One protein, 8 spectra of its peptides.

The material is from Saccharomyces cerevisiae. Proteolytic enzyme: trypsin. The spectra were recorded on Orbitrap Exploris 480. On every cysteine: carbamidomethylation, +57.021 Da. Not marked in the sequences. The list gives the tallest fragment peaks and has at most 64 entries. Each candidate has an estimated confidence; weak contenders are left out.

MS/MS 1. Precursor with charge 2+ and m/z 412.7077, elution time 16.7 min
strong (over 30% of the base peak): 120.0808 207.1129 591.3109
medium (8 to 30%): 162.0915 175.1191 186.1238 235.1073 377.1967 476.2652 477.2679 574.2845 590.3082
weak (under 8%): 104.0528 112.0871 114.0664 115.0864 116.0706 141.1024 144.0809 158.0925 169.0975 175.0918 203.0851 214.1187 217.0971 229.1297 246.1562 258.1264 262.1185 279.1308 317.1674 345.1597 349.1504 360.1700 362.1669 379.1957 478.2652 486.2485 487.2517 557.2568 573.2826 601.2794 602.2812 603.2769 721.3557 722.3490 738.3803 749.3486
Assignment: SFNVMAR (99%)
Marked peaks:
Imm-M: 104.0528
Imm-R-NH3: 112.0871
Imm-F: 120.0808
y1-NH3: 158.0925
internal-MA-CO: 175.0918
y1: 175.1191
internal-NV-CO: 186.1238
internal-MA: 203.0851
a2: 207.1129
internal-NV: 214.1187
b2-H2O: 217.0971
y2-NH3: 229.1297
b2: 235.1073
y2: 246.1562
internal-FN: 262.1185
internal-NVM: 345.1597
b3: 349.1504
y3-NH3: 360.1700
y3: 377.1967
y4: 476.2652
y5-NH3: 573.2826
y5: 590.3082

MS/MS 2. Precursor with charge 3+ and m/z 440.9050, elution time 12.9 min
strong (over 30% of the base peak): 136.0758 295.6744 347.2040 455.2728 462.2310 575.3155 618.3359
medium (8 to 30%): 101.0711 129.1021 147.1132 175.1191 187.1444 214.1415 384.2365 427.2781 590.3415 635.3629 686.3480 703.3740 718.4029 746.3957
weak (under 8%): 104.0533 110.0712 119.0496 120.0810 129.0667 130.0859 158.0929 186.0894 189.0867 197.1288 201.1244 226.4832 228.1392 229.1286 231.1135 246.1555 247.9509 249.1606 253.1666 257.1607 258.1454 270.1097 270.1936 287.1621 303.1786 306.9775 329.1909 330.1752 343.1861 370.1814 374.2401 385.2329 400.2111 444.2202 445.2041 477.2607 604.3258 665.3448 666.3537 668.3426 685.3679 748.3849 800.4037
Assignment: IRNAYQLDTAR (99%)
Marked peaks:
Imm-Q: 101.0711
Imm-Y: 136.0758
y1-NH3: 158.0929
y1: 175.1191
internal-NA: 186.0894
b4++: 228.1392
y2-NH3: 229.1286
y2: 246.1555
b2-NH3: 253.1666
b2: 270.1936
y3-H2O: 329.1909
y3-NH3: 330.1752
y6-H2O++: 343.1861
y3: 347.2040
b3: 384.2365
a4: 427.2781
y4-H2O: 444.2202
y4-NH3: 445.2041
b4: 455.2728
y4: 462.2310
y5: 575.3155
a5: 590.3415
b5: 618.3359
y6-H2O: 685.3679
y6-NH3: 686.3480
y6: 703.3740
a6: 718.4029
b6: 746.3957

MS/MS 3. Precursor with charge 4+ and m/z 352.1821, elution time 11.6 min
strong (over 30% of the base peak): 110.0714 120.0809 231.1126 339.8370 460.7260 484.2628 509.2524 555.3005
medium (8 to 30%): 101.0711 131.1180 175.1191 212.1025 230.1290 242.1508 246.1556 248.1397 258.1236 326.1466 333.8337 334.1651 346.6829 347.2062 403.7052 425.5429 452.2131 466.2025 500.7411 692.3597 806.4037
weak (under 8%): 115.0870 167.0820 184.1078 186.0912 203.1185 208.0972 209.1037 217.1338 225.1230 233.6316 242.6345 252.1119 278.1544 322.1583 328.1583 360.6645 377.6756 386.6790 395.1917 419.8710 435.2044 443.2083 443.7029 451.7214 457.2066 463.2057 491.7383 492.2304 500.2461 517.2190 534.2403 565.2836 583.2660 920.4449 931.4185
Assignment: IQFPNNHAHTAR (99%)
Marked peaks:
Imm-Q: 101.0711
Imm-H: 110.0714
Imm-F: 120.0809
y1: 175.1191
internal-PN-CO: 184.1078
internal-HA: 209.1037
internal-PN: 212.1025
b2-NH3: 225.1230
y4-H2O++: 233.6316
b2: 242.1508
y4++: 242.6345
y2: 246.1556
y5++: 278.1544
internal-PNN: 326.1466
y9+++: 339.8370
y6++: 346.6829
y3: 347.2062
y7-NH3++: 395.1917
y7++: 403.7052
y8-H2O++: 451.7214
y8-NH3++: 452.2131
y8++: 460.7260
internal-PNNH: 463.2057
y4: 484.2628
y9-H2O++: 500.2461
y9-NH3++: 500.7411
y9++: 509.2524
internal-PNNHA: 534.2403
y5: 555.3005
y6: 692.3597
y7: 806.4037
y8: 920.4449

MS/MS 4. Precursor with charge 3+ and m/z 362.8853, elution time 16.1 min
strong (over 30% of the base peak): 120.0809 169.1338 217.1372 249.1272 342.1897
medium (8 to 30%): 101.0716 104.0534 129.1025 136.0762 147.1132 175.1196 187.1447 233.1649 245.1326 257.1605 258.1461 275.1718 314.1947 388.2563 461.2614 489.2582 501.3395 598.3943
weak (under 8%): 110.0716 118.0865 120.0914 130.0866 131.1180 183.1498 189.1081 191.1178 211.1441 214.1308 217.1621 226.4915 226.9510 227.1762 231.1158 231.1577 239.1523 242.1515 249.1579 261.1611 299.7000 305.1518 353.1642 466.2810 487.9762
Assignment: RGQFPLLQK (99%)
Marked peaks:
Imm-Q: 101.0716
Imm-F: 120.0809
y1-H2O: 129.1025
y1-NH3: 130.0866
y1: 147.1132
b2: 214.1308
b4++: 245.1326
y6+++: 249.1579
y2-H2O: 257.1605
y2-NH3: 258.1461
y2: 275.1718
y5++: 299.7000
a3: 314.1947
b3: 342.1897
y3: 388.2563
a4: 461.2614
b4: 489.2582
y4: 501.3395
y5: 598.3943

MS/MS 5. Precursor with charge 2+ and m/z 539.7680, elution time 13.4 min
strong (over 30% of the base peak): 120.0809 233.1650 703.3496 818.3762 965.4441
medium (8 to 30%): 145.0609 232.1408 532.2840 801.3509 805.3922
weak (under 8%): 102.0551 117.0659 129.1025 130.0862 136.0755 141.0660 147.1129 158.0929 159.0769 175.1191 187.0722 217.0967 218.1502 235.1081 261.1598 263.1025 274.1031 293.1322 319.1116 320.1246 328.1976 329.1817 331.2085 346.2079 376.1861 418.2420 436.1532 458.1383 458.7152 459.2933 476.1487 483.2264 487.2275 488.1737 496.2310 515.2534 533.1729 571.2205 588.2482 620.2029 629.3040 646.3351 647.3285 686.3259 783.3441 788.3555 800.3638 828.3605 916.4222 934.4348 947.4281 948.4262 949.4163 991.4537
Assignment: IFDGNNSVGR (99%)
Marked peaks:
Imm-F: 120.0809
y1-NH3: 158.0929
y1: 175.1191
y2: 232.1408
a2: 233.1650
internal-FD-CO: 235.1081
b2: 261.1598
internal-FD: 263.1025
internal-FDG: 320.1246
y3: 331.2085
b3: 376.1861
y4: 418.2420
y9++: 483.2264
y5-NH3: 515.2534
y5: 532.2840
y6-NH3: 629.3040
y7-NH3: 686.3259
y7: 703.3496
y8-H2O: 800.3638
y8-NH3: 801.3509
y8: 818.3762
y9-H2O: 947.4281
y9-NH3: 948.4262
y9: 965.4441

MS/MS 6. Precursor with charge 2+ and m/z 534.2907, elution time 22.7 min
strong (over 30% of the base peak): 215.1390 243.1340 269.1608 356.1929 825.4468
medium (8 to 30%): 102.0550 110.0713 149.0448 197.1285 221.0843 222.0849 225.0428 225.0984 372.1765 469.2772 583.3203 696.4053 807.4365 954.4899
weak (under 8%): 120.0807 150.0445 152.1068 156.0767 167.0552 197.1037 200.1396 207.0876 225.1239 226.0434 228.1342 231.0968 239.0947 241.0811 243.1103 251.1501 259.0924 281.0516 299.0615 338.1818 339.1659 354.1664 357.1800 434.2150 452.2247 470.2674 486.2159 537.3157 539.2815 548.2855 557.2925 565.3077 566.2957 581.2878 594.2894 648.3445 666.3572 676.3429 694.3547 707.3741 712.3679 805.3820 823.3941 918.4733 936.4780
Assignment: LEEINLSHL (99%)
Marked peaks:
Imm-E: 102.0550
Imm-H: 110.0713
internal-SH-CO: 197.1037
internal-IN-CO: 200.1396
internal-SH-H2O: 207.0876
a2: 215.1390
internal-SH: 225.0984
b2-H2O: 225.1239
internal-IN: 228.1342
internal-EE-CO: 231.0968
internal-EE-H2O: 241.0811
b2: 243.1340
y2-H2O: 251.1501
internal-EE: 259.0924
y2: 269.1608
y3-H2O: 338.1818
internal-EIN-H2O: 339.1659
b3-H2O: 354.1664
y3: 356.1929
internal-EIN: 357.1800
b3: 372.1765
internal-NLSH: 452.2247
y4: 469.2772
internal-EEIN: 486.2159
y5-H2O: 565.3077
y5-NH3: 566.2957
b5-H2O: 581.2878
y5: 583.3203
y6: 696.4053
y7-H2O: 807.4365
y7: 825.4468
b8-H2O: 918.4733
b8: 936.4780
y8: 954.4899

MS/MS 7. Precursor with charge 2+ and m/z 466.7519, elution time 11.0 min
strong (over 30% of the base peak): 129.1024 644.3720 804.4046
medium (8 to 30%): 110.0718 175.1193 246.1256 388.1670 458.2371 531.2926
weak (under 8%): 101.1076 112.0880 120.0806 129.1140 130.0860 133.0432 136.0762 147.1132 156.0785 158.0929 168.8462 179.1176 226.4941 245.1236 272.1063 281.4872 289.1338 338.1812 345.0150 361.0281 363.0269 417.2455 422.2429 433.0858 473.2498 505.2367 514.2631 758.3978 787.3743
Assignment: KCINIER (99%)
Marked peaks:
a1: 101.1076
Imm-R-NH3: 112.0880
Imm-R: 129.1140
Imm-C(cam): 133.0432
y1-NH3: 158.0929
y1: 175.1193
b2-NH3: 272.1063
b2: 289.1338
internal-CIN: 388.1670
y3: 417.2455
prec-NH3++: 458.2371
y4-NH3: 514.2631
y4: 531.2926
y5: 644.3720
b6: 758.3978
y6-NH3: 787.3743
y6: 804.4046

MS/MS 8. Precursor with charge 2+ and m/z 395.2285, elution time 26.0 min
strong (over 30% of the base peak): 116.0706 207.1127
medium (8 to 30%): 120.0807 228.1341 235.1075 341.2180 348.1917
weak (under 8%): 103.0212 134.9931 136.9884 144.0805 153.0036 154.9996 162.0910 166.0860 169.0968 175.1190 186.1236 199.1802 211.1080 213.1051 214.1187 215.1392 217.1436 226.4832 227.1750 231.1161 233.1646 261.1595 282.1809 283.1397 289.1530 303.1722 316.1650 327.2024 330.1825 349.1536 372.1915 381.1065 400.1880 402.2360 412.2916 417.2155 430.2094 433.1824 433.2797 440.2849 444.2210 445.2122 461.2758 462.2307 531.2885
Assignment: SFIINVP (90%)
Marked peaks:
y1: 116.0706
Imm-F: 120.0807
internal-NV-CO: 186.1236
internal-II-CO: 199.1802
a2: 207.1127
internal-NV: 214.1187
y2: 215.1392
internal-II: 227.1750
internal-IN: 228.1341
internal-FI-CO: 233.1646
b2: 235.1075
internal-FI: 261.1595
internal-INV: 327.2024
b3-H2O: 330.1825
internal-IIN: 341.2180
b3: 348.1917
a4: 433.2797
internal-IINV: 440.2849
b4: 461.2758

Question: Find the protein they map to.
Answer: Protein DIA2 (DIA2, Q08496).

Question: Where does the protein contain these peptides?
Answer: IRNAYQLDTAR (56-66), KCINIER (307-313), IFDGNNSVGR (381-390), SFNVMAR (393-399), RGQFPLLQK (448-456), IQFPNNHAHTAR (593-604), LEEINLSHL (619-627), SFIINVP (637-643).

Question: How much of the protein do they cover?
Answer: 10%, that is 72 of 732 residues.